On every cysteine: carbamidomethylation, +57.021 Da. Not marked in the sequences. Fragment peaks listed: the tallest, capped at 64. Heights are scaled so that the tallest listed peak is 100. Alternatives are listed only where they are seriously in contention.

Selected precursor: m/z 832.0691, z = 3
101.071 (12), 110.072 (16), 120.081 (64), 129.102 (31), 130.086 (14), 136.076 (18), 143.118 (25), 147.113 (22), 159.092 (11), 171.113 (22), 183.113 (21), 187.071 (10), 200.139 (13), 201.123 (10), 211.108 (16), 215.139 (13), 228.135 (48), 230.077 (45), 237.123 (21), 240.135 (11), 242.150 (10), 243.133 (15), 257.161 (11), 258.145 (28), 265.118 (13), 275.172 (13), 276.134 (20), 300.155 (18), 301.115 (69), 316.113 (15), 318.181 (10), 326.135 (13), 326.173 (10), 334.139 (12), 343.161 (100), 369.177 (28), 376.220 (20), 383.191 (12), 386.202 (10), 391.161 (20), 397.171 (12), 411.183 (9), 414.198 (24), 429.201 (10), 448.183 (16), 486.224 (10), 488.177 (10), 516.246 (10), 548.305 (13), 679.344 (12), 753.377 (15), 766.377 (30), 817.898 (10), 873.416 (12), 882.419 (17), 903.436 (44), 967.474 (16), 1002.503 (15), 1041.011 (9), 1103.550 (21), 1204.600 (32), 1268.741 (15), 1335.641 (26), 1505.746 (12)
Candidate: INDAFGIEEGLMTTVHSMTATQK (99%)
Elemental formula: C106H172N28O37S2; Theoretical neutral mass: 2493.1880 Da; Bonds covered: 18 of 22; Neutral mass: 2493.185 Da; Cleavage: one end was not made by the enzyme; Residues whose order the peaks leave open: I1-N2, G6-I7, G10-L11, T19-A20
Fragment assignments: 147.113: y1; 275.172: y2; 376.220: y3; 548.305: y5; 679.344: y6; 766.377: y7; 903.436: y8; 1002.503: y9; 1103.550: y10; 1204.600: y11; 1335.641: y12; 1505.746: y14; 753.377: y14++; 817.898: y15++; 882.419: y16++; 967.474: y18++; 1041.011: y19++; 228.135: b2; 343.161: b3; 414.198: b4; 129.102: y1-H2O; 130.086: y1-NH3; 257.161: y2-H2O; 258.145: y2-NH3; 873.416: y16-H2O++; 211.108: b2-NH3; 326.135: b3-NH3; 397.171: b4-NH3; 200.139: a2; 386.202: a4; 143.118: int. GI-CO; 171.113: int. GI; 183.113: int. TV-H2O; 187.071: int. DA; 201.123: int. TV; 215.139: int. IE-CO; 230.077: int. ND; 243.133: int. IE; 276.134: int. AFG; 300.155: int. GIE; 301.115: int. NDA; 316.113: int. EEG; 318.181: int. FGI; 334.139: int. DAF; 391.161: int. DAFG; 429.201: int. GIEE; 448.183: int. NDAF; 101.071: imm Q; 110.072: imm H; 120.081: imm F

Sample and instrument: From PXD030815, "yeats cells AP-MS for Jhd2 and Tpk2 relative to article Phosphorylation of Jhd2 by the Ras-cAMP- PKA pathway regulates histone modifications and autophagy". The sample material stems from Saccharomyces cerevisiae. The sample: material: affinity-purified protein complexes from cell lysate; medium: YPD rich medium; time: grown to OD600 1.0; extract: anti-FLAG or IgG bead affinity purification, on-bead trypsin digest. Digested with trypsin. Setup: Q Exactive HF, HCD.